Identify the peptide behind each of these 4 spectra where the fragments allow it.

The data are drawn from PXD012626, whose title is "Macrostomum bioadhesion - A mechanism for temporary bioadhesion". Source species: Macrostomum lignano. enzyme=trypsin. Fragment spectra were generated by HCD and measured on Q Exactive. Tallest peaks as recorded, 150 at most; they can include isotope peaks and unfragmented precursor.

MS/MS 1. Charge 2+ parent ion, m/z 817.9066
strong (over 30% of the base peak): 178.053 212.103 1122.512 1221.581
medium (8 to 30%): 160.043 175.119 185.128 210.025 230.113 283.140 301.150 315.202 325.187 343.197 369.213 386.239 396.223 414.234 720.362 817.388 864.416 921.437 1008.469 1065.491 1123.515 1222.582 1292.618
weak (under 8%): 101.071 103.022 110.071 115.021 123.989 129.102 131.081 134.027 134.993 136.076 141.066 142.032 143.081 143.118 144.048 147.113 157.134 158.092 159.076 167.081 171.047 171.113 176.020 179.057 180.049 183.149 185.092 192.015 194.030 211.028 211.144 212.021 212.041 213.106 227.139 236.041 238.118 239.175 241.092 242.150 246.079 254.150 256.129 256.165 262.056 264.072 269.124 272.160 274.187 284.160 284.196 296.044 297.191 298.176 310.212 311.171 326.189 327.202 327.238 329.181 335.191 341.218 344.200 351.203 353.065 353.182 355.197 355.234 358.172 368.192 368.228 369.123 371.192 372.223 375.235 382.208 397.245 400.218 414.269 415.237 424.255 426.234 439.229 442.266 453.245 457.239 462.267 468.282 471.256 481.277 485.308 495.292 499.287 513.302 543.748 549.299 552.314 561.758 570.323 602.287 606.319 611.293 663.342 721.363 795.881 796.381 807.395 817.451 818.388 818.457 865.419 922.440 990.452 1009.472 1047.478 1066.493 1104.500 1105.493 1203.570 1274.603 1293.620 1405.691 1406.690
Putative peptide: ASALAVGGSGGSGGGSSTVR
Confidence: 0.99
Runners-up: none in contention
Mods: none | Cleavages seen: 18 of 19 | Taxon: Macrostomum lignano
Assigned peaks: 131.081 -> a(2)+, 141.066 -> b(2)-H2O+, 143.118 -> int. AV-CO, 157.134 -> int. AL-CO, 158.092 -> y(1)-NH3+, 159.076 -> b(2)+, 171.113 -> int. AV, 175.119 -> y(1)+, 185.128 -> int. AL, 212.103 -> b(3)-H2O+, 213.106 -> b(3)-H2O+ M+1, 230.113 -> b(3)+, 254.150 -> int. SAL-H2O, 256.165 -> int. ALA, 272.160 -> int. SAL, 274.187 -> y(2)+, 284.196 -> int. LAV, 301.150 -> int. VGGS, 315.202 -> a(4)+, 325.187 -> b(4)-H2O+, 326.189 -> b(4)-H2O+ M+1, 341.218 -> int. LAVG, 343.197 -> b(4)+, 344.200 -> b(4)+ M+1, 355.234 -> int. ALAV, 375.235 -> y(3)+, 386.239 -> a(5)+, 396.223 -> b(5)-H2O+, 414.234 -> b(5)+, 415.237 -> b(5)+ M+1, 462.267 -> y(4)+, 485.308 -> a(6)+, 495.292 -> b(6)-H2O+, 513.302 -> b(6)+, 549.299 -> y(5)+, 552.314 -> b(7)-H2O+, 561.758 -> y(14)++, 570.323 -> b(7)+, 602.287 -> y(15)-H2O++, 606.319 -> y(6)+, 611.293 -> y(15)++, 663.342 -> y(7)+, 720.362 -> y(8)+, 721.363 -> y(8)+ M+1, 807.395 -> y(9)+, 864.416 -> y(10)+, 865.419 -> y(10)+ M+1, 921.437 -> y(11)+, 922.440 -> y(11)+ M+1, 990.452 -> y(12)-H2O+, 1008.469 -> y(12)+, 1009.472 -> y(12)+ M+1, 1047.478 -> y(13)-H2O+, 1065.491 -> y(13)+, 1066.493 -> y(13)+ M+1, 1104.500 -> y(14)-H2O+, 1122.512 -> y(14)+, 1123.515 -> y(14)+ M+1, 1203.570 -> y(15)-H2O+, 1221.581 -> y(15)+, 1222.582 -> y(15)+ M+1, 1274.603 -> y(16)-H2O+, 1292.618 -> y(16)+, 1293.620 -> y(16)+ M+1, 1405.691 -> y(17)+, 1406.690 -> y(17)+ M+1

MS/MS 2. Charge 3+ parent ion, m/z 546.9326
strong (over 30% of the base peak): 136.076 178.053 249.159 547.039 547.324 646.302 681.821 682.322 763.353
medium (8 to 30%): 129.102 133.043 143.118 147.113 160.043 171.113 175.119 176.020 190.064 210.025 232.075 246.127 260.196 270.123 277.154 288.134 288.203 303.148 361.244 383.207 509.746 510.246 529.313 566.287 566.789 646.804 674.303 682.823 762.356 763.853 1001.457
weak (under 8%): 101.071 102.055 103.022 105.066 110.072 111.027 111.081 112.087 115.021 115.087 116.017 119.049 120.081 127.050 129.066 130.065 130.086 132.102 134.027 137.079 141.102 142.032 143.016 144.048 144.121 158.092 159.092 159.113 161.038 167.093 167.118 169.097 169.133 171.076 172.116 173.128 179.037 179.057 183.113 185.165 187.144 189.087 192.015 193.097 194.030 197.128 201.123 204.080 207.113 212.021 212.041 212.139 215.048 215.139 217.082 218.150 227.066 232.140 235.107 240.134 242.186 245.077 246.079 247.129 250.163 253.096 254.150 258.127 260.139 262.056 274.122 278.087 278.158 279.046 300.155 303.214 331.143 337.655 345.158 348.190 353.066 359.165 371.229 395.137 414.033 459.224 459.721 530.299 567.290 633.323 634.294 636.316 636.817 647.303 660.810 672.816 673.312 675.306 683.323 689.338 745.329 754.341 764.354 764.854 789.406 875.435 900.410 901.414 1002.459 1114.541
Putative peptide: LYAC(cam)ITSRPGQC(cam)GR
Confidence: 0.70
Runners-up: LYAC(cam)LTSRPGQC(cam)GR (confidence 0.30)
Leucine and isoleucine cannot be told apart here.
Assigned peaks, taking the likeliest candidate: 101.071 -> immonium Q, 112.087 -> immonium R-NH3, 133.043 -> immonium C(cam), 136.076 -> immonium Y, 137.079 -> immonium Y M+1, 158.092 -> y(1)-NH3+, 171.076 -> int. TS-H2O, 175.119 -> y(1)+, 187.144 -> int. IT-CO, 189.087 -> int. TS, 197.128 -> int. IT-H2O, 204.080 -> int. AC(cam)-CO, 207.113 -> int. YA-CO, 215.139 -> int. IT, 232.075 -> int. AC(cam), 232.140 -> y(2)+, 235.107 -> int. YA, 246.127 -> int. C(cam)I-CO, 247.129 -> int. C(cam)I-CO M+1, 249.159 -> a(2)+, 250.163 -> a(2)+ M+1, 274.122 -> int. C(cam)I, 277.154 -> b(2)+, 278.158 -> b(2)+ M+1, 337.655 -> y(6)++, 345.158 -> int. AC(cam)I, 348.190 -> b(3)+, 395.137 -> int. YAC(cam), 459.224 -> y(8)++, 459.721 -> y(8)++ M+1, 509.746 -> y(9)++, 510.246 -> y(9)++ M+1, 566.287 -> y(10)++, 566.789 -> y(10)++ M+1, 567.290 -> y(10)++ M+2, 646.302 -> y(11)++, 646.804 -> y(11)++ M+1, 647.303 -> y(11)++ M+2, 672.816 -> y(12)-H2O++, 673.312 -> y(12)-NH3++, 674.303 -> y(6)+, 675.306 -> y(6)+ M+1, 681.821 -> y(12)++, 682.322 -> y(12)++ M+1, 682.823 -> y(12)++ M+2, 683.323 -> y(12)++ M+3, 754.341 -> y(13)-H2O++, 763.353 -> y(13)++, 763.853 -> y(13)++ M+1, 764.354 -> y(13)++ M+2, 764.854 -> y(13)++ M+3, 900.410 -> y(8)-NH3+, 901.414 -> y(8)-NH3+ M+1, 1001.457 -> y(9)-NH3+, 1002.459 -> y(9)-NH3+ M+1, 1114.541 -> y(10)-NH3+

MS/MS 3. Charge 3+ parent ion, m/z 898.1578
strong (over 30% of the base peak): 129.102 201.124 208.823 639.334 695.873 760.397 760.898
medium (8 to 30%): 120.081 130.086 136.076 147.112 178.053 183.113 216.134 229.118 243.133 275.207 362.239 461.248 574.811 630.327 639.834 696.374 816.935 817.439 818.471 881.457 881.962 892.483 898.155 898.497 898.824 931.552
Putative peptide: EVTQLRHGVQELEIELQSQLSKK
Confidence: 0.99
Runners-up: none in contention
Mods: none | Cleavages seen: 12 of 22 | Taxon: Homo sapiens
Assigned peaks: 129.102 -> y(1)-H2O+, 130.086 -> y(1)-NH3+, 147.112 -> y(1)+, 201.124 -> a(2)+, 216.134 -> int. SK, 229.118 -> b(2)+, 243.133 -> int. EL, 275.207 -> y(2)+, 362.239 -> y(3)+, 461.248 -> b(8)++, 574.811 -> b(10)++, 630.327 -> b(11)-H2O++, 639.334 -> b(11)++, 639.834 -> b(11)++ M+1, 695.873 -> b(12)++, 696.374 -> b(12)++ M+1, 760.397 -> b(13)++, 760.898 -> b(13)++ M+1, 816.935 -> b(14)++, 817.439 -> b(14)++ M+1, 818.471 -> y(7)+, 881.457 -> b(15)++, 881.962 -> b(15)++ M+1, 892.483 -> prec-NH3+++, 898.155 -> prec+++, 898.497 -> prec+++ M+1, 898.824 -> prec+++ M+2, 931.552 -> y(8)+

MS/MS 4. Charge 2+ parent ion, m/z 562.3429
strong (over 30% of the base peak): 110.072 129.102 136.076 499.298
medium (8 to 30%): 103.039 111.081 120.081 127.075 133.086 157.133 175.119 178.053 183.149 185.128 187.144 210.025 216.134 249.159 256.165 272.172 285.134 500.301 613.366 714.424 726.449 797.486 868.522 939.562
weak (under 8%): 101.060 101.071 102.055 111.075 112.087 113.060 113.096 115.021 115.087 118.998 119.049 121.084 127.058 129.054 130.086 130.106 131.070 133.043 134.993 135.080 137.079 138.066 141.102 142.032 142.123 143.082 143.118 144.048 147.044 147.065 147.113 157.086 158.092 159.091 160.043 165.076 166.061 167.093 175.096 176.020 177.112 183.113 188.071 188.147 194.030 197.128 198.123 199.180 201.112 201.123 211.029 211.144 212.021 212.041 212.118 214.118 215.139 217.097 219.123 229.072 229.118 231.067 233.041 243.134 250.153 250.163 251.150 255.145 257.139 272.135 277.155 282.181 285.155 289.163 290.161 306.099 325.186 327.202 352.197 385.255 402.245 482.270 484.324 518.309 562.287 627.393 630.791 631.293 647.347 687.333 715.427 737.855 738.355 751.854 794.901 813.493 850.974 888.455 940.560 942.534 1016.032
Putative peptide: ALAAALEVIPR
Confidence: 0.99
Runners-up: none in contention
Mods: none | Cleavages seen: 9 of 10
Assigned peaks: 102.055 -> immonium E, 112.087 -> immonium R-NH3, 157.133 -> a(2)+, 158.092 -> y(1)-NH3+, 175.119 -> y(1)+, 185.128 -> b(2)+, 255.145 -> y(2)-NH3+, 256.165 -> b(3)+, 272.172 -> y(2)+, 327.202 -> b(4)+, 385.255 -> y(3)+, 484.324 -> y(4)+, 518.309 -> y(10)-NH3++, 613.366 -> y(5)+, 726.449 -> y(6)+, 797.486 -> y(7)+, 868.522 -> y(8)+, 939.562 -> y(9)+, 940.560 -> y(9)+ M+1